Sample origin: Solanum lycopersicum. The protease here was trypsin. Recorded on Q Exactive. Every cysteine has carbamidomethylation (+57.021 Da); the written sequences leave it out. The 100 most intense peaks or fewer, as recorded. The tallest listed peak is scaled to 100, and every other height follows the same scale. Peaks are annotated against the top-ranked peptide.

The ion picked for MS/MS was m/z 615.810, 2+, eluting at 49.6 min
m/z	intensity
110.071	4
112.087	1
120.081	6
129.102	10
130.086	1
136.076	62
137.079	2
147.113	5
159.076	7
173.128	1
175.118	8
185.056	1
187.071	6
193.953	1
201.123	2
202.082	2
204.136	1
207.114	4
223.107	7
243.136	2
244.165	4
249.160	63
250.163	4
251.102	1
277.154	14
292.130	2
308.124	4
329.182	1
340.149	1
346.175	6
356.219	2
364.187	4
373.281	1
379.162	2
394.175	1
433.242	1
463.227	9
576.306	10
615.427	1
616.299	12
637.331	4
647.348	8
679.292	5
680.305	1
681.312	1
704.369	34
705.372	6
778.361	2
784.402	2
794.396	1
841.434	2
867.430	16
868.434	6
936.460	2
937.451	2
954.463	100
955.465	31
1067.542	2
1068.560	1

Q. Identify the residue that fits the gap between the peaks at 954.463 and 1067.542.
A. Gap: 113.079 | Match: leucine or isoleucine (L/I) | Residue mass: 113.084

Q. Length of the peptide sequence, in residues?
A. Peptide length = 11 residues.

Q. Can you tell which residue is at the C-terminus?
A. R, arginine.

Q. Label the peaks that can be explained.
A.
112.087,Imm-R-NH3
136.076,Imm-Y
137.079,Imm-Y isotope
173.128,int(IS-CO)
175.118,y1
201.123,int(IS)
202.082,int(SN)
223.107,int(SY-CO)
249.160,a2
250.163,a2 isotope
251.102,int(SY)
277.154,b2
292.130,int(YGA)
308.124,int(SYG)
329.182,int(GALS)
346.175,b3-H2O
364.187,b3
379.162,int(SYGA)
463.227,y4
576.306,y5
647.348,y6
704.369,y7
705.372,y7 isotope
867.430,y8
868.434,y8 isotope
936.460,y9-H2O
954.463,y9
955.465,y9 isotope
1067.542,y10

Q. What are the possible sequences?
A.
1. YISYGALSSNR | 99%

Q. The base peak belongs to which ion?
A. What appears at m/z 954.463 is y9, namely the last 9 residues (SYGALSSNR), charge 1+.

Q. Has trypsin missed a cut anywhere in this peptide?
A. It has none.